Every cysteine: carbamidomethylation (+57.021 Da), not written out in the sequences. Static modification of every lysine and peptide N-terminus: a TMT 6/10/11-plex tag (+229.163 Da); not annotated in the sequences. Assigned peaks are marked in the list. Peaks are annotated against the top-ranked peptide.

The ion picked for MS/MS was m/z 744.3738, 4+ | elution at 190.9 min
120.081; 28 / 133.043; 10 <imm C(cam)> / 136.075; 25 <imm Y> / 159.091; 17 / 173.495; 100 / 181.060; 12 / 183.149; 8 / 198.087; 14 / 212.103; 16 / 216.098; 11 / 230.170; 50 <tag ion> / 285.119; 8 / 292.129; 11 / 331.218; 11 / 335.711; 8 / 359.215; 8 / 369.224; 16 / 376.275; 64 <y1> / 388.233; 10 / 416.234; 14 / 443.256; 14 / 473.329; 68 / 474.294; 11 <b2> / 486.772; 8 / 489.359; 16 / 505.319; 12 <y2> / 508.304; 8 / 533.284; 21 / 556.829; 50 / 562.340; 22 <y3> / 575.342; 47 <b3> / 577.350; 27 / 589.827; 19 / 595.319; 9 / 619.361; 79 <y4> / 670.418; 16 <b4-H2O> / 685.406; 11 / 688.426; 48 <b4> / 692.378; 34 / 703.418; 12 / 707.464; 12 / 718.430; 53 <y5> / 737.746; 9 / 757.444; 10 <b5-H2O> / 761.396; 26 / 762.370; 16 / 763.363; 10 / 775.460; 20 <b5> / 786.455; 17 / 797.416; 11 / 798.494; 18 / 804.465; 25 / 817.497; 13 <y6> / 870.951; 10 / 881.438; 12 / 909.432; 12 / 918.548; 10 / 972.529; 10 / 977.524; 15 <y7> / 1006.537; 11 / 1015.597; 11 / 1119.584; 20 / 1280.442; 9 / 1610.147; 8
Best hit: MLTISQCSLADDAAYQCVVGGEK (99%)
Modified residues: only the fixed ones
Molecular formula: C120[13C]8H210N30[15N]2O42S3
Calculated monoisotopic mass: 2973.4652 Da
Explained intensity: 37%
Cleavages seen: 11 of 22
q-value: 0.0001
Precursor neutral mass: 2973.466 Da
Order taken from the database: M1-L2, Q6-Q16

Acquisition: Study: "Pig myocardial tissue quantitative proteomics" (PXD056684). Derived from Sus scrofa domesticus. Conditions of this sample: strain: Large White; material: myocardial tissue. Cleaved with trypsin. Data were collected with HCD fragmentation on Orbitrap Fusion.